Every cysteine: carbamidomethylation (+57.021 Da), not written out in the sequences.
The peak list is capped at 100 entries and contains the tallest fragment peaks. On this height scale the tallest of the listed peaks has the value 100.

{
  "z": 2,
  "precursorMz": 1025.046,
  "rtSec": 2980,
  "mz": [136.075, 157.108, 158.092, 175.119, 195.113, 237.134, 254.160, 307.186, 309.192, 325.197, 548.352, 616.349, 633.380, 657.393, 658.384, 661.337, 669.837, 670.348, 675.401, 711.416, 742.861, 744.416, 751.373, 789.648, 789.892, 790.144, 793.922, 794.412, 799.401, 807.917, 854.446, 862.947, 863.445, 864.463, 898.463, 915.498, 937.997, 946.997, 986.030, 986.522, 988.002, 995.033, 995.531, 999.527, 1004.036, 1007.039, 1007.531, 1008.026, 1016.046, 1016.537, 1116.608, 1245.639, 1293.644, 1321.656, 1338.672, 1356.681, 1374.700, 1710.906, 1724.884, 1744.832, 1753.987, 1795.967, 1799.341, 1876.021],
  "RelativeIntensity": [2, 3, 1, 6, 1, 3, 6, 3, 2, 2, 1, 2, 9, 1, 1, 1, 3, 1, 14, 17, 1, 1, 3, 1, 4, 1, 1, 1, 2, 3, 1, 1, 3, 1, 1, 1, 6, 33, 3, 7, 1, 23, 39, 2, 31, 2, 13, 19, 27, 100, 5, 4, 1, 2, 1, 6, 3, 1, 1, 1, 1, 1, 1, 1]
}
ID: RPAPPREEIYEYIIFR [99%]
Molecular formula: C96H145N25O25 | From protein: Protein LSM14 homolog B (LSM14B, Q9BX40) | Protein positions: 55-70 | Protein's organism: Homo sapiens
Peak assignments: 175.119 y1+, 548.352 y4+, 711.416 y5+, 1116.608 y8+, 1245.639 y9+, 1374.700 y10+, 1724.884 y13+, 862.947 y13++, 1795.967 y14+, 898.463 y14++, 946.997 y15++, 254.160 b2+, 325.197 b3+, 675.401 b6+, 1338.672 b11+, 669.837 b11++, 751.373 b12++, 807.917 b13++, 864.463 b14++, 937.997 b15++, 157.108 y1-H2O+, 158.092 y1-NH3+, 1356.681 y10-H2O+, 854.446 y13-NH3++, 237.134 b2-NH3+, 307.186 b3-H2O+, 657.393 b6-H2O+, 658.384 b6-NH3+, 1321.656 b11-NH3+, 661.337 b11-NH3++, 742.861 b12-NH3++, 799.401 b13-NH3++, 1710.906 b14-NH3+, 1016.046 precursor-H2O++, 1016.537 precursor-NH3++, 195.113 internal PP, 136.075 Imm-Y

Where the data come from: The analysed material came from Homo sapiens. Fragmentation was done with HCD.